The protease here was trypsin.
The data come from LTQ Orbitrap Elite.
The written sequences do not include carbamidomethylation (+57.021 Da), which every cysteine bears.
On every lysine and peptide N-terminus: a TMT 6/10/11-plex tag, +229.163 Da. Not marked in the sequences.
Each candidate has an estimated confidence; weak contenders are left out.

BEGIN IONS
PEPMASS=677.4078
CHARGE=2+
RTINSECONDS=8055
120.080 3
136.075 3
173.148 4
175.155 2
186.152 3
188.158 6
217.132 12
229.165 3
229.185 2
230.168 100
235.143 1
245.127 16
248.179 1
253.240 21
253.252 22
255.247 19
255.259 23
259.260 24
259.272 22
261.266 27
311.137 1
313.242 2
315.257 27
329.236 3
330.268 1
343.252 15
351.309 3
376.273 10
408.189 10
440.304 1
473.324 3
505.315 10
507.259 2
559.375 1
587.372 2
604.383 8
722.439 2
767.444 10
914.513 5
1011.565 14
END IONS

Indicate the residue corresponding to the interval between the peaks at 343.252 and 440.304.
Observed difference: 97.052. Matching residue: proline (P). Residue mass: 97.053.

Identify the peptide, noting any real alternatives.
IPFYVEK (99%)

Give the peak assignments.
y1 +K (376.273) | y2 +E (505.315) | y3 +V (604.383) | y4 +Y (767.444) | y5 +F (914.513) | y6 +P (1011.565) | b1 +I (343.252) | b2 +P (440.304) | b3 +F (587.372) | a1 (315.257) | a3 (559.375) | internal PFY (408.189) | internal PFYV (507.259) | F immonium (120.080) | Y immonium (136.075) | whole tag (230.168)

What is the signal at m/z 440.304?
Assignment for m/z 440.304: b2, i.e. the first 2 residues (IP), charge 1+.

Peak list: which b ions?
b1, b2 and b3.

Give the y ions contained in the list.
y1, y2, y3, y4, y5 and y6.